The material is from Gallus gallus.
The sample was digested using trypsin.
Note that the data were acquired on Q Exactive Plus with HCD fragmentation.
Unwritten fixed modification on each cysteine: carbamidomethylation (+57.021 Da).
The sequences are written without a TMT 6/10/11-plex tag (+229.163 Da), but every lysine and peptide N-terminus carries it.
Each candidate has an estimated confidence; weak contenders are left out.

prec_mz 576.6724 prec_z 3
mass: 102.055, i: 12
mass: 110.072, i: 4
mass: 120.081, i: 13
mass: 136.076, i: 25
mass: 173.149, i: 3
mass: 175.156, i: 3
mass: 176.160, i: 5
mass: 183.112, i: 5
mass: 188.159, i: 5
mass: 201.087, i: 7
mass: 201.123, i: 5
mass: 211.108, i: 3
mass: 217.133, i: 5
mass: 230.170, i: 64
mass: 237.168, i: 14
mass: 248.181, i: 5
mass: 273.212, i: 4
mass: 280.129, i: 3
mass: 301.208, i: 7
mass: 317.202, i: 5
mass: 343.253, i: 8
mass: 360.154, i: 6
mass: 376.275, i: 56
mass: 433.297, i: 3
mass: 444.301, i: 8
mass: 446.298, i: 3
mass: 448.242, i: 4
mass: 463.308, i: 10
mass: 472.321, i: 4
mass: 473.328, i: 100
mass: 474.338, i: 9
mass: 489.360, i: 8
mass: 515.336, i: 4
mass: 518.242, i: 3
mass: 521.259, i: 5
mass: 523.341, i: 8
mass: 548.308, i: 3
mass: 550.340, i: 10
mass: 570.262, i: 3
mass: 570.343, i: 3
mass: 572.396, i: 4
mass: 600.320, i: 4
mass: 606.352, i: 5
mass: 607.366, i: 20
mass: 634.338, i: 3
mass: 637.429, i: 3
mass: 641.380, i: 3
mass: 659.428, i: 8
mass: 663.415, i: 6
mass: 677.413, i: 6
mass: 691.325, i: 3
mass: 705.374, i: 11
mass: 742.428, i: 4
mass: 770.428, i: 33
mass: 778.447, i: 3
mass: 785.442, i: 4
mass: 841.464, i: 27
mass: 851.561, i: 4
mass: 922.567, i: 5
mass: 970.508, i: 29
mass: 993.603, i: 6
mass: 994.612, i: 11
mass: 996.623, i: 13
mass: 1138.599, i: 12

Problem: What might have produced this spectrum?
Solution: LTYYAEVSVPK
Confidence in the match: confident, 99%

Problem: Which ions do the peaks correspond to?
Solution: 102.055 -> E immonium, 136.076 -> Y immonium, 201.087 -> int(AE), 230.170 -> tag ion, 237.168 -> y2++, 343.253 -> b1+, 376.275 -> y1+, 444.301 -> b2+, 473.328 -> y2+, 572.396 -> y3+, 607.366 -> b3+, 634.338 -> y9-NH3++, 659.428 -> y4+, 742.428 -> a4+, 770.428 -> b4+, 841.464 -> b5+, 970.508 -> b6+, 1138.599 -> b8-H2O+

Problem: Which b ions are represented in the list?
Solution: b1, b2, b3, b4, b5 and b6.

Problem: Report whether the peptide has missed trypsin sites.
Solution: No missed cleavages.